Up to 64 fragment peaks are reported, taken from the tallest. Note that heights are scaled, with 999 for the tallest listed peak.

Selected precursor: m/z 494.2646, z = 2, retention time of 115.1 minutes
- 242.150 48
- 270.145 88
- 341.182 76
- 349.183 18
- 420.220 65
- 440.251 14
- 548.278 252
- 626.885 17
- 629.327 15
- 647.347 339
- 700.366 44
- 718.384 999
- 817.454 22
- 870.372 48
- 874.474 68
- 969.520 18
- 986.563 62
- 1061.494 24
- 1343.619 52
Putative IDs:
- [Acetyl]-AGVAVQASSR, probability 0.99
Modifications: acetylation on the N-terminus
Chemical formula: C40H70N14O15
Error: +0.1 ppm
Intensity explained: 88%
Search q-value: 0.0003
Source protein: V-type proton ATPase subunit F (LOC112283129, A9RKS6)
Position in protein: 2-11
Species: Physcomitrium patens
Order not shown by the fragments: S8-R10
Fragment matches:
| m/z | ion |
|---|---|
| 242.150 | a3 |
| 270.145 | b3 |
| 341.182 | b4 |
| 349.183 | y3 |
| 420.220 | y4 |
| 440.251 | b5 |
| 548.278 | y5 |
| 647.347 | y6 |
| 718.384 | y7 |
| 817.454 | y8 |
| 874.474 | y9 |

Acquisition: The specimen is from Physcomitrium patens. Digestion enzyme: trypsin. Mass spectrometer used: LTQ Orbitrap Velos.